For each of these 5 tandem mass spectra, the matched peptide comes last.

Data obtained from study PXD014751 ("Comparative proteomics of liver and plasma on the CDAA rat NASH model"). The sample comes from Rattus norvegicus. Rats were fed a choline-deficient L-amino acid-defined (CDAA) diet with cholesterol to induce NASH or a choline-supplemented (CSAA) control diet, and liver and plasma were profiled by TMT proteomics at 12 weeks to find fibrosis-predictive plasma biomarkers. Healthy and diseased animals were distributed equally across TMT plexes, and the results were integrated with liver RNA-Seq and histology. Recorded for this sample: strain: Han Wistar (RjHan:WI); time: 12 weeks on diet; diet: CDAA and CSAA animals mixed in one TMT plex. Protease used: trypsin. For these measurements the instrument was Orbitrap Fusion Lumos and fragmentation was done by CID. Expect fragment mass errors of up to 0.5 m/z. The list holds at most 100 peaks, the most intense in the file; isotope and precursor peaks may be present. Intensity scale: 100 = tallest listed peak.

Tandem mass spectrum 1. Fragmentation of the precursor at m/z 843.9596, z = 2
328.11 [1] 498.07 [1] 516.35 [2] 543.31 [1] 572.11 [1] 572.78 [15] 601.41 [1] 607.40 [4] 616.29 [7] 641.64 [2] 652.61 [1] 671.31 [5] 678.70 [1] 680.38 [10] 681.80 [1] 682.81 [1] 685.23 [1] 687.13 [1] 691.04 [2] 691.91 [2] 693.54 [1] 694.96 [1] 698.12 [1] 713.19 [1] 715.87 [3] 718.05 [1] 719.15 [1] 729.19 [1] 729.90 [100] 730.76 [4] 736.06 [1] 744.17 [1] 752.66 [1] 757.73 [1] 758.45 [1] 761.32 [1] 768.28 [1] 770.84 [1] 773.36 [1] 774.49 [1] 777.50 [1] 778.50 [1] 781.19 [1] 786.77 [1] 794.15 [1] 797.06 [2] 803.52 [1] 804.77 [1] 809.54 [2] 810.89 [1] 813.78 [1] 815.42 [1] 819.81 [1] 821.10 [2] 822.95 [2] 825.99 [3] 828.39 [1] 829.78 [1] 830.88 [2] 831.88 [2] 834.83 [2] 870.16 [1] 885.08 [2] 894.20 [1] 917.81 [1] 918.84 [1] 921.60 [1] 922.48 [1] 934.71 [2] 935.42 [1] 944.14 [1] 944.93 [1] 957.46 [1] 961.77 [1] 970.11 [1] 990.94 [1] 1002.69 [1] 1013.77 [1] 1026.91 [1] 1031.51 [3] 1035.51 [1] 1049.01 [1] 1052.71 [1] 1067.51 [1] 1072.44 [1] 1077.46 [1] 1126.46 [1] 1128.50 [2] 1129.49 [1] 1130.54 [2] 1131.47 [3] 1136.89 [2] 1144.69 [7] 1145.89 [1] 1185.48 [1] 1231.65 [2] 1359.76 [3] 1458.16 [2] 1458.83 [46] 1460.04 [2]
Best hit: (+229.16)-APEEFDLLSQVPL
Reliability: very likely
PTMs: a TMT 6/10/11-plex tag on the N-terminus | Share of listed intensity explained: 21% | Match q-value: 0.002
Interpreted peaks:
1144.69 b(8)
1359.76 b(10)
680.38 b(10) 2+
1458.83 b(11)

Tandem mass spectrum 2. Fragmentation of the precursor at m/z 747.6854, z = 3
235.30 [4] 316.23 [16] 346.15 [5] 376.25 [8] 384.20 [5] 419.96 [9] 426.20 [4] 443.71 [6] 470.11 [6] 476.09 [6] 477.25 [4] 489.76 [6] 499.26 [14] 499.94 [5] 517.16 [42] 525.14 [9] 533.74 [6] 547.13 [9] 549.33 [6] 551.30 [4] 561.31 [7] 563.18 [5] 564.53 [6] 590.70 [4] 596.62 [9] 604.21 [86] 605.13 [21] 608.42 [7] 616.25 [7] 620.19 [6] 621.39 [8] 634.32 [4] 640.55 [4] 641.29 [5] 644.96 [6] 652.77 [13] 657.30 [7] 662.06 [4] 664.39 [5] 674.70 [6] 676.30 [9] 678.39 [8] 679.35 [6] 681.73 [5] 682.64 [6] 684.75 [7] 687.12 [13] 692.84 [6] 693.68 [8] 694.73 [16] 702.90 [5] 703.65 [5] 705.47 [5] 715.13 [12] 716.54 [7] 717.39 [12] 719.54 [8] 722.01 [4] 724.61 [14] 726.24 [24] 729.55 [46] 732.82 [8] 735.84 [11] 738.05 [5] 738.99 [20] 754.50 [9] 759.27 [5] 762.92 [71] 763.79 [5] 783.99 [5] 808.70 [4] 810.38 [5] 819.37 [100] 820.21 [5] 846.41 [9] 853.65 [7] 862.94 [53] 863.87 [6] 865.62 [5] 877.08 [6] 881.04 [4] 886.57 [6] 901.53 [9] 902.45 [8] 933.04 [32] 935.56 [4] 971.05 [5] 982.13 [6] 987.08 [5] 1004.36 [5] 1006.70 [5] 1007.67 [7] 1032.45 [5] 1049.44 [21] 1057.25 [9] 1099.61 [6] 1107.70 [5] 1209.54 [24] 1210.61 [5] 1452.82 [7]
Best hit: (+229.16)-LVNQSDYC(+57.02)WELSPHTY
Reliability: near certain
PTMs: a TMT 6/10/11-plex tag on the N-terminus and carbamidomethylation on C8 | Share of listed intensity explained: 43% | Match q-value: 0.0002
Interpreted peaks:
517.16 y(4)
604.21 y(5)
717.39 y(6)
846.41 y(7)
596.62 y(9) 2+
678.39 y(10) 2+
735.84 y(11) 2+
886.57 b(6)
1049.44 b(7)
1209.54 b(8)
762.92 b(10) 2+
819.37 b(11) 2+
862.94 b(12) 2+
499.26 y(4)-H2O
605.13 y(5) isotope
1210.61 b(8) isotope

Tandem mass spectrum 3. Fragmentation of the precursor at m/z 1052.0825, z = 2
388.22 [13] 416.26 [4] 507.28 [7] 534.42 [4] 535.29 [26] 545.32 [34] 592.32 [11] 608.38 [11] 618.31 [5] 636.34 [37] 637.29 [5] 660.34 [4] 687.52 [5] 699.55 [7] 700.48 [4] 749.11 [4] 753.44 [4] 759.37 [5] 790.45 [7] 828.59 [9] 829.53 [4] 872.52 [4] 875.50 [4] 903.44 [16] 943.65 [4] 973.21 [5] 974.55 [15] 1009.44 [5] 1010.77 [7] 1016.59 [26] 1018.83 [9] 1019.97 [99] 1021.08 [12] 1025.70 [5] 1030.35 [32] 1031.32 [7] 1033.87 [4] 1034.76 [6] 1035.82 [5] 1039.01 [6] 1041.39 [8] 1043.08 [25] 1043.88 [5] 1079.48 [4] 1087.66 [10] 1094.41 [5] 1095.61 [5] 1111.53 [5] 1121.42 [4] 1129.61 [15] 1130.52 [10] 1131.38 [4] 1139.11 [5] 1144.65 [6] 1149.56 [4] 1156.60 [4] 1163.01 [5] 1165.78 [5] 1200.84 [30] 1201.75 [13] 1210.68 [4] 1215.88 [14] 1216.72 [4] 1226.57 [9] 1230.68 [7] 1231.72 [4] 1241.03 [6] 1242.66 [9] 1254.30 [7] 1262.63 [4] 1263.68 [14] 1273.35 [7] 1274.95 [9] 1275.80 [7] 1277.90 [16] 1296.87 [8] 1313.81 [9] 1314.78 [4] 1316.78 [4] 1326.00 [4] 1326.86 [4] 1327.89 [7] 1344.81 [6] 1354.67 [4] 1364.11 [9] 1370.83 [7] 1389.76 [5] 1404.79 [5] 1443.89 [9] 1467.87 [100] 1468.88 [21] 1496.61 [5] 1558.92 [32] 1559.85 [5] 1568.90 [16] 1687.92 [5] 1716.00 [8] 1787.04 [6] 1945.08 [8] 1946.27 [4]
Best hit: (+229.16)-SAFTPGLALGSLVDEIQR
Reliability: near certain
PTMs: a TMT 6/10/11-plex tag on the N-terminus | Share of listed intensity explained: 54% | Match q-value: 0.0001
Interpreted peaks:
416.26 y(3)
545.32 y(4)
660.34 y(5)
759.37 y(6)
872.52 y(7)
1016.59 y(9)
1129.61 y(10)
1200.84 y(11)
1313.81 y(12)
1370.83 y(13)
1467.87 y(14)
1568.90 y(15)
1716.00 y(16)
1787.04 y(17)
388.22 b(2)
535.29 b(3)
636.34 b(4)
790.45 b(6)
903.44 b(7)
974.55 b(8)
1087.66 b(9)
1144.65 b(10)
1231.72 b(11)
1344.81 b(12)
1443.89 b(13)
1558.92 b(14)
1687.92 b(15)
1111.53 y(10)-H2O
618.31 b(4)-H2O
1326.86 b(12)-H2O
507.28 a(3)
608.38 a(4)
875.50 a(7)
1316.78 a(12)
1043.08 precursor-H2O 2+
637.29 b(4) isotope
1130.52 y(10) isotope
1201.75 y(11) isotope
1314.78 y(12) isotope
1468.88 y(14) isotope
1559.85 b(14) isotope

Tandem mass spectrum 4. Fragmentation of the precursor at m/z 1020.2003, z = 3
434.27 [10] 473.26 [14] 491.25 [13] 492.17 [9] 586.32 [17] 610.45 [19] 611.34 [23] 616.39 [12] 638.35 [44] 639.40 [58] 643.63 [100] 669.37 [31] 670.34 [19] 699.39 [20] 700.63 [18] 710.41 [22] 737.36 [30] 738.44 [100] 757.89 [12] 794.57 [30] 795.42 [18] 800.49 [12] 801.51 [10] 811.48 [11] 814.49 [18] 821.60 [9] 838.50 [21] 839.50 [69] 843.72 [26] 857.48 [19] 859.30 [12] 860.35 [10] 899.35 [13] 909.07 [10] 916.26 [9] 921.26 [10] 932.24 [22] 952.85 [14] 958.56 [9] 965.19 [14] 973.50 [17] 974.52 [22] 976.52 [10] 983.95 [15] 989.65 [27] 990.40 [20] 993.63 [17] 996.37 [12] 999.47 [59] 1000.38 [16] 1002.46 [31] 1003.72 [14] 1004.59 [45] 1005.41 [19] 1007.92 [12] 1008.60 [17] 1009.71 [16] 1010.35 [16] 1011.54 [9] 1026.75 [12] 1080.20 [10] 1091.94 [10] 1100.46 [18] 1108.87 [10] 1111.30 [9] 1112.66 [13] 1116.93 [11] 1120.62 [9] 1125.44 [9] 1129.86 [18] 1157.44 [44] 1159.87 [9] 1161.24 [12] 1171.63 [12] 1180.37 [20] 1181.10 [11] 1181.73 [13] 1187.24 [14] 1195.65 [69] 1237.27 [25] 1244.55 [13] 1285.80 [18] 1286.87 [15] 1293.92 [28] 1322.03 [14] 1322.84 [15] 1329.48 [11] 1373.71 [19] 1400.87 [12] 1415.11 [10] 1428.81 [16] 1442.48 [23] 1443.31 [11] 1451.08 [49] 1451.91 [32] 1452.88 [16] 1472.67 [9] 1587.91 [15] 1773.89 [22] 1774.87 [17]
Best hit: (+229.16)-GEGILC(+57.02)GTPEEVWDC(+57.02)VK(+229.16)PVAGGLR isolated at M+1
Reliability: near certain
PTMs: a TMT 6/10/11-plex tag on the N-terminus, carbamidomethylation on C6, carbamidomethylation on C15 and a TMT 6/10/11-plex tag on K17 | Share of listed intensity explained: 21% | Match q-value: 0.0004
Interpreted peaks:
669.37 y(7)
1026.75 y(8)
1285.80 y(10)
643.63 y(10) 2+
1400.87 y(11)
843.72 y(13) 2+
1100.46 y(18) 2+
1180.37 y(19) 2+
1322.03 y(22) 2+
586.32 b(4)
699.39 b(5)
859.30 b(6)
1442.48 b(23) 2+
999.47 b(8)-H2O
473.26 y(5) or b(3)
1000.38 b(8)-H2O isotope
1286.87 y(10) isotope

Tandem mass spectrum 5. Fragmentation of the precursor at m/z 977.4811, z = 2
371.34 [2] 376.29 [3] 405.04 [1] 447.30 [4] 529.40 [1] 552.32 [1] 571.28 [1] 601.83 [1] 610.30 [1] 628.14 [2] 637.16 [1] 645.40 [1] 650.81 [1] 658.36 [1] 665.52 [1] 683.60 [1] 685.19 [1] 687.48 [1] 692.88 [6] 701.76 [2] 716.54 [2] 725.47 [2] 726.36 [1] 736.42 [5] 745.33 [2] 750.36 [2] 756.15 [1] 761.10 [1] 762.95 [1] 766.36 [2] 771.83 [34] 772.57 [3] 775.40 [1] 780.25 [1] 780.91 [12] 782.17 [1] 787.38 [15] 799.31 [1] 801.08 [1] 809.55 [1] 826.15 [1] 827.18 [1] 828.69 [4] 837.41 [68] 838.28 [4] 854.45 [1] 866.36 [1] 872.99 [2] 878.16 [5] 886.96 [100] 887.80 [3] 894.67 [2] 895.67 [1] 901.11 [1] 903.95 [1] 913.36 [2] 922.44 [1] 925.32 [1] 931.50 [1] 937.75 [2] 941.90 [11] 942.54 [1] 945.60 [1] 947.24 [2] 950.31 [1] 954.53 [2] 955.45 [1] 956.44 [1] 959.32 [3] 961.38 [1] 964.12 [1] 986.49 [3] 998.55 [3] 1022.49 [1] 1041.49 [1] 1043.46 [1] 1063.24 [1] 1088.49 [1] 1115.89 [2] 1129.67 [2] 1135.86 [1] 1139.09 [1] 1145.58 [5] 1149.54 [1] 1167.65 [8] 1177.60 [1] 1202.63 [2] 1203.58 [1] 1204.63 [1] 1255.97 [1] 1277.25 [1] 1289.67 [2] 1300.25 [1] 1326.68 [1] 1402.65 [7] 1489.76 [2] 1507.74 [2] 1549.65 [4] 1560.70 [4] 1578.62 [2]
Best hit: (+229.16)-GC(+57.02)PNEPNFGSLSALVY
Reliability: very likely
PTMs: a TMT 6/10/11-plex tag on the N-terminus and carbamidomethylation on C2 | Share of listed intensity explained: 12% | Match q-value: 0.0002
Interpreted peaks:
1167.65 y(11)
787.38 b(5)
998.55 b(7)
1145.58 b(8)
1202.63 b(9)
1289.67 b(10)
1402.65 b(11)
1560.70 b(13)
376.29 y(3)-H2O
1203.58 b(9) isotope